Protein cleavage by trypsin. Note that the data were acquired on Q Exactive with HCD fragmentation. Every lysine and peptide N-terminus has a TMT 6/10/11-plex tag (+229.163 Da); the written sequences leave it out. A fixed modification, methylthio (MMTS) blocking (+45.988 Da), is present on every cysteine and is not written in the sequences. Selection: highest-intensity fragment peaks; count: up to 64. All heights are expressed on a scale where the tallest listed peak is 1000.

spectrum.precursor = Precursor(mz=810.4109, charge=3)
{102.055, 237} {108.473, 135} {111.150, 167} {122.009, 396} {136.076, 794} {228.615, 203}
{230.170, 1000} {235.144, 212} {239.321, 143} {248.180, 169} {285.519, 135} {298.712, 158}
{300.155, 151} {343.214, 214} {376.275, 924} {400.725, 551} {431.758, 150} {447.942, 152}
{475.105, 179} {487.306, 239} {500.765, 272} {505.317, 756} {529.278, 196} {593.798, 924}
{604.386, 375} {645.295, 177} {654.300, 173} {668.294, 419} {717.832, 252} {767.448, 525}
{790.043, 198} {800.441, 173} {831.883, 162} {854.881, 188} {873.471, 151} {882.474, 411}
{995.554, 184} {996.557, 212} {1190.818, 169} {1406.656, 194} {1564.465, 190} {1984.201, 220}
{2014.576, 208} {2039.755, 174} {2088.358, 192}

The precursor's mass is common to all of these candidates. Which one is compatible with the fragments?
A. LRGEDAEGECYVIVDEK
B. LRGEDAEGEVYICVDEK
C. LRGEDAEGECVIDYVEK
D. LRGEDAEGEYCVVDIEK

C

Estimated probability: 99%
Labelled peaks: 230.170 [intact tag] | 593.798 [b9 2+] | 376.275 [y1] | 136.076 [Y immonium] | 505.317 [y2] | 400.725 [b5 2+] | 767.448 [y4] | 668.294 [b10 2+] | 882.474 [y5] | 604.386 [y3] | 500.765 [b7 2+] | 717.832 [b11 2+] | 487.306 [y2-H2O] | 102.055 [E immonium] | 343.214 [b4 2+] | 996.557 [y6 isotope] | 529.278 [b8 2+] | 995.554 [y6] | 800.441 [b5] | 831.883 [b13 2+]